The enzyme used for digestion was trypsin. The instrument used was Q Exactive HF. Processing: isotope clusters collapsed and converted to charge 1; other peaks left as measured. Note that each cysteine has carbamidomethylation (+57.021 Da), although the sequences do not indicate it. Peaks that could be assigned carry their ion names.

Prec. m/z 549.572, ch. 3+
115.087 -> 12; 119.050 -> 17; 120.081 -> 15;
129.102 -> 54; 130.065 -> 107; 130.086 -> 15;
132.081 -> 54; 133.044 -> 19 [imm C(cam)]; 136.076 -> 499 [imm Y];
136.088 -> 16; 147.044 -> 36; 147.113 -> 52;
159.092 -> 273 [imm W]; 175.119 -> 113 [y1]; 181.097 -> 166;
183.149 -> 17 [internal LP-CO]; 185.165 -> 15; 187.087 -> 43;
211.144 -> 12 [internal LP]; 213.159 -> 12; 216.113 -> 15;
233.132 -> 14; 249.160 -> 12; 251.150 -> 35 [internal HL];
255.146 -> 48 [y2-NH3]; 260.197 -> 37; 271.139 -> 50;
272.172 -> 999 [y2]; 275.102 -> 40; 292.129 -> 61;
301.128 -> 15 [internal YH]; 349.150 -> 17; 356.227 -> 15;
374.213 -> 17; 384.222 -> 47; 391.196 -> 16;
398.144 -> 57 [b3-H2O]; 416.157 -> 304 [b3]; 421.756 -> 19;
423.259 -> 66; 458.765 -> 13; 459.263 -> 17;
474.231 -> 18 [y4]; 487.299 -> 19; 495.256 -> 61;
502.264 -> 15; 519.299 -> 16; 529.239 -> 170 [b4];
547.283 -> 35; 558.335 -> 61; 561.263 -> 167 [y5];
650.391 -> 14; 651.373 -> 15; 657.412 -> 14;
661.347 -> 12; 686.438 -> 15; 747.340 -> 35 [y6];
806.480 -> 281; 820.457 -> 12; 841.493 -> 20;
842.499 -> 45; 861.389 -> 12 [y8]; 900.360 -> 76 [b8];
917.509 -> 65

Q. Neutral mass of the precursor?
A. 1645.694 Da, i.e. (m/z − 1.00728) × 3.

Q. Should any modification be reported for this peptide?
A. No, nothing to report.

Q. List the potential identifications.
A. DYHLPCGGWSSDPR (99%)

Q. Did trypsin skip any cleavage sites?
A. Zero missed sites.

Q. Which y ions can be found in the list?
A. y1, y2, y4, y5, y6 and y8.